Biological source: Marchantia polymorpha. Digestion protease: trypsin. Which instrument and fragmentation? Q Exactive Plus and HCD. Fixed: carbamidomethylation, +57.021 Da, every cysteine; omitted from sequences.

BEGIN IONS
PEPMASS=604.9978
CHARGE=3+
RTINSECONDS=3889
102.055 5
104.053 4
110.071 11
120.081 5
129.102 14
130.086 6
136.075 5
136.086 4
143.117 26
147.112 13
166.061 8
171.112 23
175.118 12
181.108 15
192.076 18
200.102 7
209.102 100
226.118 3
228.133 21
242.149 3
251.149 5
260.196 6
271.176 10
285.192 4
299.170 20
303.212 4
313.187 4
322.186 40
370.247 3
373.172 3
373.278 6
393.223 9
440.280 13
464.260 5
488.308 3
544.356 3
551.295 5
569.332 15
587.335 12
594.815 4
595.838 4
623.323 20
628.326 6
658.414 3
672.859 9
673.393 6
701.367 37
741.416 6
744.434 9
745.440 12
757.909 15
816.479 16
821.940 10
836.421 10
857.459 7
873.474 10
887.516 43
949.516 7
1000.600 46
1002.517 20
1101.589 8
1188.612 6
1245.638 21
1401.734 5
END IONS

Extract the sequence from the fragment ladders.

The neutral mass calculated from the precursor m/z 604.9978 and charge 3+ is 1811.972 Da.

y series, read from the C-terminus, beginning at water plus a proton (19.018):
y1 175.118: +156.100 = R
y2 303.212: +128.094 = K
y4 544.356: +241.144 = a gap that could be L/I + Q
y5 673.393: +129.037 = E
y6 744.434: +71.041 = A
y7 873.474: +129.040 = E
y8 1002.517: +129.043 = E
y9 1101.589: +99.072 = V
y10 1188.612: +87.023 = S
y11 1245.638: +57.026 = G
y ion 1401.734: +156.096 = a gap that could be R, or G + V
Gap from the last y ion to MH+: 411.24 = a gap that this step does not resolve

The b-ion series, read from the N-terminus, with a start of 1.007 (one proton):
b2 171.112: +170.105 = a gap that could be A + V, or G + L/I
b3 228.133: +57.021 = G
b4 299.170: +71.037 = A

From b 299.170, y 1401.734 and the neutral mass: 113.08 = L/I

Reading, N- to C-terminus: {170.105}GAL{156.096}GSVEEAE{241.144}KR (unresolved stretches are given as masses). Any L could be I.

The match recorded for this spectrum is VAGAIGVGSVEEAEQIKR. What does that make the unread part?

VA accounts for the 170.105 gap (calc. 170.106).
GV accounts for the 156.096 gap (calc. 156.090).
QI accounts for the 241.144 gap (calc. 241.143).
Its calculated mass is 1811.974 Da, and the precursor gives 1811.972.

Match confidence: secure, 99%
Fragment assignments: 102.055 = imm E, 143.117 = a2+, 171.112 = b2+, 175.118 = y1+, 200.102 = int AGA, 228.133 = b3+, 242.149 = int GAI, 271.176 = a4+, 299.170 = b4+, 303.212 = y2+, 313.187 = int AGAI, 370.247 = int QIK, 373.172 = int GSVE, 544.356 = y4+, 551.295 = y9++, 594.815 = y10++, 623.323 = y11++, 672.859 = y12++, 673.393 = y5+, 701.367 = y13++, 744.434 = y6+, 757.909 = y14++, 821.940 = y16++, 857.459 = y17++, 873.474 = y7+, 1002.517 = y8+, 1101.589 = y9+, 1188.612 = y10+, 1245.638 = y11+, 1401.734 = y13+